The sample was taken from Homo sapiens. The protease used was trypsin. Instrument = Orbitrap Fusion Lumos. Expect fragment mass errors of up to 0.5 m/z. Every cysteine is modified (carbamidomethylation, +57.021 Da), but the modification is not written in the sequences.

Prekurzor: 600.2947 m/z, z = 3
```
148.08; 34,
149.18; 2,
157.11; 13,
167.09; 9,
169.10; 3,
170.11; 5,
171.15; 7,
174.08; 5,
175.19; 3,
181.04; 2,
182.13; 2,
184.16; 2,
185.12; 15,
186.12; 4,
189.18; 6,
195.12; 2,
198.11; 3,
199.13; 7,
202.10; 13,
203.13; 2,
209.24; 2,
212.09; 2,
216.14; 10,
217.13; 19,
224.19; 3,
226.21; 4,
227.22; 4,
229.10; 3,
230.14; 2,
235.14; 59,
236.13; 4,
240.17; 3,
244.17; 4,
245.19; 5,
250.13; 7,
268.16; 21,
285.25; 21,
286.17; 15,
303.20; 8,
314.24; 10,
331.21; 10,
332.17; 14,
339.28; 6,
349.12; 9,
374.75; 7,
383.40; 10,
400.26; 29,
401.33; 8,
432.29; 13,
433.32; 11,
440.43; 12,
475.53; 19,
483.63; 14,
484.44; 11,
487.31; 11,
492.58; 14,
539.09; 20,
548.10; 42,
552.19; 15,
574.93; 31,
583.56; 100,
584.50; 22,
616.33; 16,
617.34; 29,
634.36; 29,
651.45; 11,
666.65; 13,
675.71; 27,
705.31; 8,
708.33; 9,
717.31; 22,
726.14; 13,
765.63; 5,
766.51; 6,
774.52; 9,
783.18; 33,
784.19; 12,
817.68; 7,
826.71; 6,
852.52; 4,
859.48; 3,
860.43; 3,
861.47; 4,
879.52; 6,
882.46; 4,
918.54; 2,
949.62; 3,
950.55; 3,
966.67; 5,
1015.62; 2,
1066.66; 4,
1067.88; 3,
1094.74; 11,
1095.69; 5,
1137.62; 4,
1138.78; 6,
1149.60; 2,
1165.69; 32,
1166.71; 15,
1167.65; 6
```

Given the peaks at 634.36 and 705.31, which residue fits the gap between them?
Taking the difference yields 70.95, in agreement with alanine (A), residue mass 71.04.

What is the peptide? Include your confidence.
RKPPTANNSQAPSTNSE - confident, 99%

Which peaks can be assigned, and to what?
148.08 = y1 | 235.14 = y2 | 349.12 = y3 | 634.36 = y6 | 705.31 = y7 | 285.25 = b2 | 240.17 = b4^2 | 651.45 = b6 | 383.40 = b7^2 | 879.52 = b8 | 440.43 = b8^2 | 966.67 = b9 | 1094.74 = b10 | 548.10 = b10^2 | 1165.69 = b11 | 583.56 = b11^2 | 675.71 = b13^2 | 726.14 = b14^2 | 783.18 = b15^2 | 217.13 = y2-18 | 331.21 = y3-18 | 332.17 = y3-17 | 616.33 = y6-18 | 268.16 = b2-17 | 861.47 = b8-18 | 1095.69 = b10 13C | 1166.71 = b11 13C

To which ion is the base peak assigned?
It is b11^2 at m/z 583.56: the first 11 residues (RKPPTANNSQA), charge 2+.